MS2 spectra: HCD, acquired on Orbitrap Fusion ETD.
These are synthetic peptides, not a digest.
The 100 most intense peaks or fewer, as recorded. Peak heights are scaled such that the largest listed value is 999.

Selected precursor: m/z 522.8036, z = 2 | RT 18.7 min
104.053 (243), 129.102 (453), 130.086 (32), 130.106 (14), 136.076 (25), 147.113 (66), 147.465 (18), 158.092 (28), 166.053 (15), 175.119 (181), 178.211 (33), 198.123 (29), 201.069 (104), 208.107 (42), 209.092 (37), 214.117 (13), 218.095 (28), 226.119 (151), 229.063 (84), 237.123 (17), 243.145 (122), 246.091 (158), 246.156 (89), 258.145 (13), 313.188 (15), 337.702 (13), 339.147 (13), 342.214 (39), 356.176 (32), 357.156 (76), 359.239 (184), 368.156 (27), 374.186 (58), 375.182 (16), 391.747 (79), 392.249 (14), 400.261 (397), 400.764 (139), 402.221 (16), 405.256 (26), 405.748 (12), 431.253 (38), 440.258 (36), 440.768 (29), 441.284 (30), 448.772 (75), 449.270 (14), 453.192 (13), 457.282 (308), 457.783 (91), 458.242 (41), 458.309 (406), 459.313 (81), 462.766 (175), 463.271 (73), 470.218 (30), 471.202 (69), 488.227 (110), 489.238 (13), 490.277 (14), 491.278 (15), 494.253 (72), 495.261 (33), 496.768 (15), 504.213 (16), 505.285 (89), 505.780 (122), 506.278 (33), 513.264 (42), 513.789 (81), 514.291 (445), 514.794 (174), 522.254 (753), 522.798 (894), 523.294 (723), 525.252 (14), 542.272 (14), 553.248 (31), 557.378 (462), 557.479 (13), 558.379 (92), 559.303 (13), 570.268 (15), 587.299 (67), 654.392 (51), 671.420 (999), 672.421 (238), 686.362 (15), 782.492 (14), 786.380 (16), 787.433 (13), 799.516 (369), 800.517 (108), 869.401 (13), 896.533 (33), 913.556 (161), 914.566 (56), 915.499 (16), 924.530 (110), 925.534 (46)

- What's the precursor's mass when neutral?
  1043.593 Da, the result of (m/z minus 1.00728) times 2.

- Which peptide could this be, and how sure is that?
  MNKNVVLAR
Confidence: 0.99

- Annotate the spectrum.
  175.119 y1, 246.156 y2, 359.239 y3, 458.309 y4, 557.378 y5, 671.420 y6, 799.516 y7, 400.261 y7^2, 913.556 y8, 457.282 y8^2, 246.091 b2, 374.186 b3, 488.227 b4, 587.299 b5, 686.362 b6, 158.092 y1-NH3, 342.214 y3-NH3, 441.284 y4-NH3, 654.392 y6-NH3, 782.492 y7-NH3, 391.747 y7-NH3^2, 896.533 y8-NH3, 448.772 y8-NH3^2, 229.063 b2-NH3, 356.176 b3-H2O, 357.156 b3-NH3, 470.218 b4-H2O, 471.202 b4-NH3, 570.268 b5-NH3, 218.095 a2, 559.303 a5, 514.291 p-NH3^2, 522.798 p^2, 214.117 internal-NV, 243.145 internal-NK, 313.188 internal-NVV, 104.053 imm(M), 392.249 y7-NH3^2+i, 400.764 y7^2+i, 449.270 y8-NH3^2+i, 457.783 y8^2+i, 459.313 y4+i, 489.238 b4+i, 514.794 p-NH3^2+i, 523.294 p^2+i, 558.379 y5+i, 672.421 y6+i, 800.517 y7+i, 914.566 y8+i